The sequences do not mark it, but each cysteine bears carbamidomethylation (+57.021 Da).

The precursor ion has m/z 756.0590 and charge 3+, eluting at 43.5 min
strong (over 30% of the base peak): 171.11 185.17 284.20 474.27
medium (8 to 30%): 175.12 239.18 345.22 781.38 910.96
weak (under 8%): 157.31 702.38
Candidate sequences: {"AVIVGM[Oxidation]QVDQDRHVIDEAVR": "90%"}
PTMs: oxidation on M6 | Mass error: +0.7 ppm | Backbone bonds with an ion: 6 of 19 | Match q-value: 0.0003 | Precursor neutral mass: 2265.155 Da | Order not shown by the fragments: A1-V2, V4-V14, I15-D16, A18-V19
Identified fragments: 171.11 -> b2; 284.20 -> b3; 474.27 -> y4; 175.12 -> y1; 345.22 -> y3; 702.38 -> y6

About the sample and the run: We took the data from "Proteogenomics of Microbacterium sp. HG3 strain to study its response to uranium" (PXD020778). Taxon: Microbacterium sp. The sample: strain: HG3. The proteins were cleaved with trypsin. The experiment used Q Exactive HF as its mass spectrometer.